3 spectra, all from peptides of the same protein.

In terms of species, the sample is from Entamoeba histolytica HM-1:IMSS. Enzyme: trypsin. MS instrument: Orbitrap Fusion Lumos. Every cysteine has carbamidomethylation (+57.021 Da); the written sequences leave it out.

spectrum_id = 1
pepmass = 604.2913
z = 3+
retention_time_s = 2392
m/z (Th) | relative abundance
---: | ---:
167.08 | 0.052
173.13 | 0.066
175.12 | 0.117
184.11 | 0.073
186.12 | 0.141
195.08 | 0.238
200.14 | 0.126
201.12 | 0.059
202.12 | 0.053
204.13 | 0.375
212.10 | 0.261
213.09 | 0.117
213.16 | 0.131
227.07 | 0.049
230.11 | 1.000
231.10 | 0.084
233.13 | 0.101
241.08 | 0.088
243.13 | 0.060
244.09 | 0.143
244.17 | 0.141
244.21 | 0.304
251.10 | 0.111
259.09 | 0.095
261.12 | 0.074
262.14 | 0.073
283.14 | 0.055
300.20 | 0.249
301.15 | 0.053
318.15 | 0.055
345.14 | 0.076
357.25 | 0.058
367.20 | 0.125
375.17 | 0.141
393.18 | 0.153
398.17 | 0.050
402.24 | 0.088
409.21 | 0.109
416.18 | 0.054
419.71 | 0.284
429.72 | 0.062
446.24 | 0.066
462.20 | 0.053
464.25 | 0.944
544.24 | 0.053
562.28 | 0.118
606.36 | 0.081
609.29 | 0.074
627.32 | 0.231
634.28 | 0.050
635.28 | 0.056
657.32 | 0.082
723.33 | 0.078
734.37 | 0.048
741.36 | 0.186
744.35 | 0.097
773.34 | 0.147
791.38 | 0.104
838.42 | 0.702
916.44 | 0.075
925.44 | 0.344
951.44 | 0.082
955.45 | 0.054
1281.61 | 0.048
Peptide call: TQDGKDQLSPNYPYGK
Conf.: 0.99
Ions assigned: 173.13 int LS-CO; 186.12 y2-H2O; 201.12 int LS; 202.12 a2; 204.13 y2; 212.10 b2-H2O; 213.09 b2-NH3; 230.11 b2; 233.13 int YP-CO; 244.09 int QD; 261.12 int YP; 301.15 int DGK; 318.15 int PYG; 345.14 b3; 367.20 y3; 375.17 int PNY; 416.18 int DGKD; 419.71 y7^2+; 446.24 y4-H2O; 462.20 int SPNY; 464.25 y4; 627.32 y5; 635.28 int PNYPY; 741.36 y6; 773.34 b7; 791.38 y14^2+; 838.42 y7; 925.44 y8; 955.45 b9-H2O; 1281.61 y11

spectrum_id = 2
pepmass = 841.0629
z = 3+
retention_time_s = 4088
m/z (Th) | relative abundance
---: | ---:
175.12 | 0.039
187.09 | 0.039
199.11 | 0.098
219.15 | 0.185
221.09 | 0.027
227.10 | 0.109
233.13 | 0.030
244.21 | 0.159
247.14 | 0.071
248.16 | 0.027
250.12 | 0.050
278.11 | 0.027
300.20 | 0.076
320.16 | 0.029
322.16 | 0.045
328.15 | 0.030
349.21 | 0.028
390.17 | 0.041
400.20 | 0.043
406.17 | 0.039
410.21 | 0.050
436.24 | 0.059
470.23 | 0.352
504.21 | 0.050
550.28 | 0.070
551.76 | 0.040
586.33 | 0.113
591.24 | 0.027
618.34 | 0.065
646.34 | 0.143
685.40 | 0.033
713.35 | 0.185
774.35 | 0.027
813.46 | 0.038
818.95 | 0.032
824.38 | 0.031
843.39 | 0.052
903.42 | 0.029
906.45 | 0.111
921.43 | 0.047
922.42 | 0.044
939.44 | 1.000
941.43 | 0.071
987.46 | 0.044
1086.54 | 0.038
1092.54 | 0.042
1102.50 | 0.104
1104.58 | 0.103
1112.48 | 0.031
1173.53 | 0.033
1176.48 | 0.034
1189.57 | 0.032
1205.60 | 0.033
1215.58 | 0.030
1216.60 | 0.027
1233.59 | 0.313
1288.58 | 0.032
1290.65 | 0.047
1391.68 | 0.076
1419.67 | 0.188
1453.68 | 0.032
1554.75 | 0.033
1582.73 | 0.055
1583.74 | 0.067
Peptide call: FVYVHPYPTEWYPEYNSTTK
Conf.: 0.99
Ions assigned: 199.11 int PT; 219.15 a2; 227.10 int PE; 247.14 b2; 248.16 y2; 250.12 int YN-CO; 278.11 int YN; 328.15 int PTE; 349.21 y3; 390.17 int YPE; 400.20 int YVH; 410.21 b3; 436.24 y4; 470.23 y8^2+; 504.21 int PEYN; 550.28 y5; 551.76 y9^2+; 591.24 int PEYNS; 618.34 a5; 646.34 b5; 713.35 y6; 774.35 int PYPTEW; 824.38 y7-H2O; 906.45 b7; 921.43 y8-H2O; 922.42 y8-NH3; 939.44 y8; 1086.54 b9-H2O; 1102.50 y9; 1205.60 a10; 1215.58 b10-H2O; 1233.59 b10; 1288.58 y10; 1391.68 a11; 1419.67 b11; 1554.75 a12; 1582.73 b12; 1583.74 b12 13C

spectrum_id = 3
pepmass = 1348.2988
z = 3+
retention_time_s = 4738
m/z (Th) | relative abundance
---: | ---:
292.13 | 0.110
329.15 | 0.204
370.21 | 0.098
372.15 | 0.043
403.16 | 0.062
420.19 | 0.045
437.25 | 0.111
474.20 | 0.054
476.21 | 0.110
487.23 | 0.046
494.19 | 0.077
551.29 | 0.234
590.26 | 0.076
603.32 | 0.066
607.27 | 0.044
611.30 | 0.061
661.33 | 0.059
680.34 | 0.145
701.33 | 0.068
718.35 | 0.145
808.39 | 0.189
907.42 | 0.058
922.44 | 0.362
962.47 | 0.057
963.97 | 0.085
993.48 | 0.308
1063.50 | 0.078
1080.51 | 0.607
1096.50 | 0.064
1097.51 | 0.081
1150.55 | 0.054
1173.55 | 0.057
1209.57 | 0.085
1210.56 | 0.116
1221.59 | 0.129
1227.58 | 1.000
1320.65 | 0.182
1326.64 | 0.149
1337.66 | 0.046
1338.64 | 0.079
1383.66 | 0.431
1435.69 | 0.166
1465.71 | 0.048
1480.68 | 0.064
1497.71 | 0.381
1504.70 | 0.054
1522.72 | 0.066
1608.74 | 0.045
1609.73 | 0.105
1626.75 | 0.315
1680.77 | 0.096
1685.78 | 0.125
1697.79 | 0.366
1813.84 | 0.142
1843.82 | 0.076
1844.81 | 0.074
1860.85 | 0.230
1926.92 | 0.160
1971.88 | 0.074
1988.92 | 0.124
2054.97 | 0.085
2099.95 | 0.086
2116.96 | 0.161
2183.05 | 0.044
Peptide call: DVNFNKPFTSAVDSYQIQQYAENGVFSANQENYVR
Conf.: 0.99
Ions assigned: 292.13 int YQ; 329.15 b3; 370.21 int QIQ; 372.15 int NQE; 420.19 int QQY; 437.25 y3; 476.21 b4; 494.19 int DSYQ; 551.29 y4; 590.26 b5; 603.32 int PFTSAV; 611.30 b11^2+; 680.34 y5; 701.33 b6-NH3; 718.35 b6; 808.39 y6; 907.42 b16^2+; 922.44 y7; 962.47 b8; 963.97 b17^2+; 993.48 y8; 1080.51 y9; 1150.55 b10; 1173.55 b20^2+; 1209.57 y10-H2O; 1210.56 y10-NH3; 1221.59 b11; 1227.58 y10; 1320.65 b12; 1326.64 y11; 1383.66 y12; 1435.69 b13; 1480.68 y13-NH3; 1497.71 y13; 1504.70 b14-H2O; 1522.72 b14; 1608.74 y14-H2O; 1609.73 y14-NH3; 1626.75 y14; 1680.77 y15-NH3; 1685.78 b15; 1697.79 y15; 1813.84 b16; 1843.82 y16-NH3; 1860.85 y16; 1926.92 b17; 1971.88 y17-NH3; 1988.92 y17; 2054.97 b18; 2099.95 y18-NH3; 2116.96 y18; 2183.05 b19

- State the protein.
  Galactose/N-acetyl-D-galactosamine lectin light subunit 1 (lgl1, Q03077).

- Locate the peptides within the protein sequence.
  TQDGKDQLSPNYPYGK (15-30), DVNFNKPFTSAVDSYQIQQYAENGVFSANQENYVR (34-68), FVYVHPYPTEWYPEYNSTTK (190-209).

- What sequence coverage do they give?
  The covered part amounts to 71 of 288 residues (25%).